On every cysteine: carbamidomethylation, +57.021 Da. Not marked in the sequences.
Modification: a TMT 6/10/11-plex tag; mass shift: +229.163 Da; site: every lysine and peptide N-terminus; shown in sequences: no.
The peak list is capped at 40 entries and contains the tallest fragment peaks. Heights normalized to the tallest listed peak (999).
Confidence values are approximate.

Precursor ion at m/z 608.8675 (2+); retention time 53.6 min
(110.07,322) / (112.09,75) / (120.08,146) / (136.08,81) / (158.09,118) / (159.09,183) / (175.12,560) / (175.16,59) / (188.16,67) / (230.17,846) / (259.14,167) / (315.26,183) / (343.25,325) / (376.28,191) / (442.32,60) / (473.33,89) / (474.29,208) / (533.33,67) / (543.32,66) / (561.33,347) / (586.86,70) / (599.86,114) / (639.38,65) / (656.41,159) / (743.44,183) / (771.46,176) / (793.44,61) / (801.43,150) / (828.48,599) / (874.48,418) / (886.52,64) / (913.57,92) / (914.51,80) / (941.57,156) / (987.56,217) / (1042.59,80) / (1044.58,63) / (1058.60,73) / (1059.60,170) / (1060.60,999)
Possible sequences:
  LMSPLGITR, probability 99%
Molecular formula: C51[13C]4H98N13[15N]O14S
Precursor mass error: -0.6 ppm
Explained intensity: 60%
Backbone bonds with an ion: 7 of 8
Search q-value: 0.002
Measured neutral mass: 1215.720 Da
Specificity: one end was not made by the enzyme
Residues the ladder does not order: P4-L5
Fragment assignments: imm R-NH3 (112.09), y1-NH3 (158.09), y1 (175.12), tag ion (230.17), y2-NH3 (259.14), a1 (315.26), b1 (343.25), b2 (474.29), a3 (533.33), b3-H2O (543.32), b3 (561.33), parent-H2O++ (599.86), y6-NH3 (639.38), y6 (656.41), y7 (743.44), b5 (771.46), b6 (828.48), y8 (874.48), a7 (913.57), b7 (941.57)

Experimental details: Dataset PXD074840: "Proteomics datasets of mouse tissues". Sample origin: Mus musculus. Conditions of this sample: strain: C57BL/6N; sex: male and female mixed in TMT set. Digest: trypsin. The measurements used Orbitrap Exploris 240 as the mass spectrometer and HCD for fragmentation.